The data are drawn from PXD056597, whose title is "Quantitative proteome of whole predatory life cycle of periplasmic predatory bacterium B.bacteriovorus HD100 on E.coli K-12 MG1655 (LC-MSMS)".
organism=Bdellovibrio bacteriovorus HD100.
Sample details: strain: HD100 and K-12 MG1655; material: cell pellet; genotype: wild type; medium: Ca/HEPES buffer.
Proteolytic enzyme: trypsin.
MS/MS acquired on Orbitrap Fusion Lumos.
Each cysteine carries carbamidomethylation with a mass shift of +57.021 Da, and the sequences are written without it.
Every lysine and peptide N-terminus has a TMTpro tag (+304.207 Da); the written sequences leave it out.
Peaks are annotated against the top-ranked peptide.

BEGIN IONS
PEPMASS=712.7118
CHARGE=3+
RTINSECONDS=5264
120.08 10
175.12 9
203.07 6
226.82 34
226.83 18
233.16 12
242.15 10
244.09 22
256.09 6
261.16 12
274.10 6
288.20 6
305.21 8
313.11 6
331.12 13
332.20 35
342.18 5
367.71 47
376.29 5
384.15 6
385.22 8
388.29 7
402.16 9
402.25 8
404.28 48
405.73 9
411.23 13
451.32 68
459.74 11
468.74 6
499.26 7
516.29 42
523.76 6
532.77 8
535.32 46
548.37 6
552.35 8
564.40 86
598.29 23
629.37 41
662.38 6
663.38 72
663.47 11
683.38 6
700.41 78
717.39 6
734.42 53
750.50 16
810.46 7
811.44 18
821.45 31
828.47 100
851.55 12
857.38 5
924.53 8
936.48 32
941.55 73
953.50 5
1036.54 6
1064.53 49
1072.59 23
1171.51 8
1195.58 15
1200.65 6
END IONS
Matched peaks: 175.12 y1; 288.20 y2; 402.25 y3; 516.29 y4; 629.37 y5; 700.41 y6; 828.47 y7; 941.55 y8; 1072.59 y9; 1200.65 y10; 404.28 b1; 535.32 b2; 663.38 b3; 734.42 b4; 821.45 b5; 936.48 b6; 1064.53 b7; 1195.58 b8; 385.22 y3-NH3; 499.26 y4-NH3; 683.38 y6-NH3; 811.44 y7-NH3; 924.53 y8-NH3; 717.39 b4-NH3; 376.29 a1; 1036.54 a7; 203.07 internal SD; 242.15 internal LQ; 244.09 internal DQ; 256.09 internal ASD-H2O; 274.10 internal ASD; 313.11 internal SDQ-H2O; 331.12 internal SDQ; 342.18 internal INN; 402.16 internal QASD; 305.21 intact tag
Ranking: {"VMQASDQMLQAINNLR": "near certain"}
Chemical formula: C83[13C]7H155N25[15N]2O28S2
Theoretical neutral mass: 2135.1152 Da
Share of listed intensity explained: 64%
Backbone bonds with an ion: 15 of 15
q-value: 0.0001
Organism: Bdellovibrio bacteriovorus
Residues the ladder does not order: none